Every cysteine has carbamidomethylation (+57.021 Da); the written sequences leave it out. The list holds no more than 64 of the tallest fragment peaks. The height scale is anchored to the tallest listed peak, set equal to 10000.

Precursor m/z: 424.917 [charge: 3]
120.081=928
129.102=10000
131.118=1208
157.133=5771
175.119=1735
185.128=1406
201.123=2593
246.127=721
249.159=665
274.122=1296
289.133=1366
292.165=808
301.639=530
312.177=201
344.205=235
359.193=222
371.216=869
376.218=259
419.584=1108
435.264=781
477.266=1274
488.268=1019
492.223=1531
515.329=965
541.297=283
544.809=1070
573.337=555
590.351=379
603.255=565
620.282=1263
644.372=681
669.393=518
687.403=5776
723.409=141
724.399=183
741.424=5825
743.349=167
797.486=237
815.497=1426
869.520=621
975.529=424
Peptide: ALLCKPITQTK
Confidence: almost certain
Mods: only the fixed ones
Calculated mass: 1271.7271 Da
Matched intensity: 53%
Bonds covered: 7 of 10
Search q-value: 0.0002
Source protein: Zinc finger MYM-type protein 4 (ZMYM4, Q5VZL5)
Protein's organism: Homo sapiens
Neutral mass: 1271.729 Da
Residues whose order the peaks leave open: A1-L2, Q9-K11
Interpreted peaks: 129.102 (y1-H2O) | 157.133 (a2) | 185.128 (b2) | 344.205 (y6++) | 359.193 (y3-NH3) | 376.218 (y3) | 477.266 (y4) | 488.268 (y8++) | 541.297 (int. PITQT) | 544.809 (y9++) | 590.351 (y5) | 669.393 (y6-H2O) | 687.403 (y6) | 797.486 (y7-H2O) | 815.497 (y7) | 975.529 (y8)

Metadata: Sample origin: Homo sapiens. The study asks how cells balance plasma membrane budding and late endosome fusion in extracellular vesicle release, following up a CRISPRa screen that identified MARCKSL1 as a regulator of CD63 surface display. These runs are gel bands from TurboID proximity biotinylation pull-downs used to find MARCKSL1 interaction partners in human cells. Peptides were generated by digestion with trypsin. Fragmentation: HCD.